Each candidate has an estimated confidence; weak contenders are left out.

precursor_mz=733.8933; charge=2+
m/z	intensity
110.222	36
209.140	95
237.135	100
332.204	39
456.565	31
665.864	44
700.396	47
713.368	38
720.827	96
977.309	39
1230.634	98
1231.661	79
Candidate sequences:
1) HVLC[Carbamidomethyl]EKPLASNAK: uncertain
Peak assignments: 209.140 a2, 237.135 b2, 332.204 b3-H2O, 700.396 y7, 1230.634 y11

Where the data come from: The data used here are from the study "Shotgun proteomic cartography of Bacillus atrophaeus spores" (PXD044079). The sample comes from Bacillus atrophaeus ATCC 9372. Experimental condition: strain: ATCC 9372; material: spores; extract: SDS-PAGE single band, trypsin digest. Protease used: trypsin. Instrument of acquisition: Q Exactive HF.